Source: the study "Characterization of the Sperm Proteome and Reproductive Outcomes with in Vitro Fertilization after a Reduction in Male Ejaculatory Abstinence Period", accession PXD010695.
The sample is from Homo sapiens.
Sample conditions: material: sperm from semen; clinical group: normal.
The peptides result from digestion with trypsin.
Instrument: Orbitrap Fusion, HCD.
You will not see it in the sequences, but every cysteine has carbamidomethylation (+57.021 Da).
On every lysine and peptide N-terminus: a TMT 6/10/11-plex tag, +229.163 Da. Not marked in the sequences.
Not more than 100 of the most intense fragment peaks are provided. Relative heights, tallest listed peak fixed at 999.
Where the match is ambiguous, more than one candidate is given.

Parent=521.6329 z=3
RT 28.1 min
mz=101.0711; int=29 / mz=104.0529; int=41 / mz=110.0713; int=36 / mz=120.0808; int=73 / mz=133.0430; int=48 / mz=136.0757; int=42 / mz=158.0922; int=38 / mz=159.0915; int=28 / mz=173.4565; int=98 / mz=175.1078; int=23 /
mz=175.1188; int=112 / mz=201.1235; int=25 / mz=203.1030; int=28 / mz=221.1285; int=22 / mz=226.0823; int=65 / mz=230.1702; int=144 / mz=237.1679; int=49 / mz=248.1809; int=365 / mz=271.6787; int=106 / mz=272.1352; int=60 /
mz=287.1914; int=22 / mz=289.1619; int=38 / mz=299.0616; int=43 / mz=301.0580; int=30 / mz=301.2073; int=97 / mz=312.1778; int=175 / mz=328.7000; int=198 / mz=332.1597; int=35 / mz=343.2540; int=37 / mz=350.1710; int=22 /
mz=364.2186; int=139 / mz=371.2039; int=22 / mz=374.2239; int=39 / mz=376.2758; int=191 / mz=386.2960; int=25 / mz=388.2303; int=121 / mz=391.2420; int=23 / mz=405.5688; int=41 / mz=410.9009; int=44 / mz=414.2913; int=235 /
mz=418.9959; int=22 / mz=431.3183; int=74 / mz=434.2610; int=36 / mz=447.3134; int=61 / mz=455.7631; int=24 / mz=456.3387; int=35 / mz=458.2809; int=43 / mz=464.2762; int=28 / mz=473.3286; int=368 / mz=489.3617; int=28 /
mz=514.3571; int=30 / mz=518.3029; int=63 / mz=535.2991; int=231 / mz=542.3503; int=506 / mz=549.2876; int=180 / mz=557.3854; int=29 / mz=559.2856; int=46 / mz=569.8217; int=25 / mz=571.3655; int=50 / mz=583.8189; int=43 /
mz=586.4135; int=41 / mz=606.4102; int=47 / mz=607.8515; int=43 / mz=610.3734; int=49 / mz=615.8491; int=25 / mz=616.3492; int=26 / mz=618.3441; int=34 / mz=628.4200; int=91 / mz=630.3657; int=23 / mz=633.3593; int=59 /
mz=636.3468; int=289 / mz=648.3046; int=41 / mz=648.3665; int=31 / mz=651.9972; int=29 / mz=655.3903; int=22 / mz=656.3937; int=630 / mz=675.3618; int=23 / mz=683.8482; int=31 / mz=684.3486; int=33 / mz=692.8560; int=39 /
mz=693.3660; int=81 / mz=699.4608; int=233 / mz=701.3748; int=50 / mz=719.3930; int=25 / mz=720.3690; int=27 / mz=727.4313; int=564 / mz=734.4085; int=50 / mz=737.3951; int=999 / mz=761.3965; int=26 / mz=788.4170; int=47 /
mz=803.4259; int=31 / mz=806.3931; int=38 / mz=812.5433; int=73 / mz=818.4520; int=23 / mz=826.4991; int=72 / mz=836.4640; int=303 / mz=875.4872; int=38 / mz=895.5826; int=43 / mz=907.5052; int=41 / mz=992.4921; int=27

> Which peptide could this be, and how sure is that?
ALQNAVTTFVNR (confidence 0.99)

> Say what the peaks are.
175.1188 y1
289.1619 y2
388.2303 y3
535.2991 y4
636.3468 y5
737.3951 y6
836.4640 y7
907.5052 y8
301.2073 b1
414.2913 b2
542.3503 b3
656.3937 b4
727.4313 b5
826.4991 b6
158.0922 y1-NH3
272.1352 y2-NH3
371.2039 y3-NH3
720.3690 y6-NH3
818.4520 y7-H2O
386.2960 a2
514.3571 a3
175.1078 internal-TT-CO
201.1235 internal-VT
203.1030 internal-TT
332.1597 internal-TTF-H2O
350.1710 internal-TTF
101.0711 imm(Q)
120.0808 imm(F)
230.1702 intact tag

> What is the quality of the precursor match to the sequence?
-0.7 ppm, based on a calculated m/z of 521.6333.

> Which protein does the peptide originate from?
Hepatocyte growth factor-regulated tyrosine kinase substrate (HGS, O14964), residues 411 to 422.

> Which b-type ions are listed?
b1, b2, b3, b4, b5 and b6.